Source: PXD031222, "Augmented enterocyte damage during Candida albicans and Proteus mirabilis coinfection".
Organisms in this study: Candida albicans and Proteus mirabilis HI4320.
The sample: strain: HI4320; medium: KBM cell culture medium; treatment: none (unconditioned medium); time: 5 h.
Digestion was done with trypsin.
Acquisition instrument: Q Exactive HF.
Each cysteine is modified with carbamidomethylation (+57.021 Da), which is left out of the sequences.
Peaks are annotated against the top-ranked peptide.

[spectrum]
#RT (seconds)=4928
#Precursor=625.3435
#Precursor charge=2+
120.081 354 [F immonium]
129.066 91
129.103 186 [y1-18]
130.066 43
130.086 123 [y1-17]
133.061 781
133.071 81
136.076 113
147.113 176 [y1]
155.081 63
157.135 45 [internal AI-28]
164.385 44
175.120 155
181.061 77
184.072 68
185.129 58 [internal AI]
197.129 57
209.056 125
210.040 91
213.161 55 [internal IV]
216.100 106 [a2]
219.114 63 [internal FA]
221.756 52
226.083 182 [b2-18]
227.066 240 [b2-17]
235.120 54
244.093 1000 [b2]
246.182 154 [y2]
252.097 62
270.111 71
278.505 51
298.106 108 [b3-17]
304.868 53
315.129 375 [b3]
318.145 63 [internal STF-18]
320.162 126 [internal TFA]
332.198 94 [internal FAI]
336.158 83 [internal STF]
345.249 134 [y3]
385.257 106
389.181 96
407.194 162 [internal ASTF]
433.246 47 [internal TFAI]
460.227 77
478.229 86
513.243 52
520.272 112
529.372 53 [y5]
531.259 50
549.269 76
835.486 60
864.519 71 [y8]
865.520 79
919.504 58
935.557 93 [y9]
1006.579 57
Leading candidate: DQAASTFAIVVK
Probability: 99%
Other possibilities: n/a
Modified residues: none
Precursor error: +0.8 ppm
Matched intensity: 58%
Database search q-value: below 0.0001
Taxon: Proteus mirabilis
Precursor neutral mass: 1248.672 Da
Order not shown by the fragments: D1-Q2, S5-F7, A8-I9